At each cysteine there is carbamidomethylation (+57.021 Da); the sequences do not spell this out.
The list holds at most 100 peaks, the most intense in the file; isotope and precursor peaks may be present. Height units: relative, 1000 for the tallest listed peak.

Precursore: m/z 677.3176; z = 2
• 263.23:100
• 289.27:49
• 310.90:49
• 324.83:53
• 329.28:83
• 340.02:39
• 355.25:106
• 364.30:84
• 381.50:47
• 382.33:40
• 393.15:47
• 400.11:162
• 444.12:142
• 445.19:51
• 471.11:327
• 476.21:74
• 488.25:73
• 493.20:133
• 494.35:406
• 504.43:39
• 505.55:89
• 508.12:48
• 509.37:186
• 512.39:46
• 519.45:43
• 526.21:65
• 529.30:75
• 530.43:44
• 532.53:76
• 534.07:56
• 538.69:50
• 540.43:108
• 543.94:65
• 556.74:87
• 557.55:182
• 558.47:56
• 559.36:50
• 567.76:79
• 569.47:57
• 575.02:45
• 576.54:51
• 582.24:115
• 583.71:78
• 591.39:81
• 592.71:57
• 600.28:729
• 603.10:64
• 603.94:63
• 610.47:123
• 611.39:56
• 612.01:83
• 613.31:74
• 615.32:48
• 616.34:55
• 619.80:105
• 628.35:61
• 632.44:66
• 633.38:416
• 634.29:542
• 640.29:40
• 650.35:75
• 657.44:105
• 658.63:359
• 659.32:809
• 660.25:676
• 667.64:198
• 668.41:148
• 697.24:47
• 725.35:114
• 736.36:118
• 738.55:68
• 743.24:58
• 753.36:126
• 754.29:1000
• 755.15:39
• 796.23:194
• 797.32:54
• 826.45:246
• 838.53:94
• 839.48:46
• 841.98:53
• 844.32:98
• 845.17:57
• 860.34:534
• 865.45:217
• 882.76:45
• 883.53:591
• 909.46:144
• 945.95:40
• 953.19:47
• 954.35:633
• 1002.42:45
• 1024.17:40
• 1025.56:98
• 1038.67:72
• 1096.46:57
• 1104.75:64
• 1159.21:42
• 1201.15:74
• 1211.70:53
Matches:
#1 AADAAAEPYPEDK[Label:13C(6)] [0.99]
Mods: a heavy SILAC label on K13
Chemical formula: C52[13C]6H86N14O23
Monoisotopic mass: 1352.6192 Da
Precursor error: +1.1 ppm
Share of listed intensity explained: 38%
Species: Mus musculus
Marked peaks:
- y4, 494.35
- y5, 657.44
- y6, 754.29
- y7, 883.53
- y8, 954.35
- y9, 1025.56
- y10, 1096.46
- b4, 329.28
- b5, 400.11
- b6, 471.11
- b7, 600.28
- b8, 697.24
- b9, 860.34
- y4-H2O, 476.21
- y5-NH3, 640.29
- y6-H2O, 736.36
- y7-H2O, 865.45
- b7-H2O, 582.24
- y6 isotope, 755.15

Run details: The sample was taken from Mus musculus. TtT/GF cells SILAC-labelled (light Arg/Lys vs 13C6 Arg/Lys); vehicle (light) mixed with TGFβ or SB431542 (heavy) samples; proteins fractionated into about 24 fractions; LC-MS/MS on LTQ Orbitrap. Conditions of this sample: strain: TtT/GF; material: cultured cells; silac mix: vehicle (light) and SB431542 TGFβ receptor I inhibitor (heavy); fraction: fraction 1. enzyme=trypsin. Measured on LTQ Orbitrap. Low-resolution MS/MS; allow 0.5 m/z on fragment masses.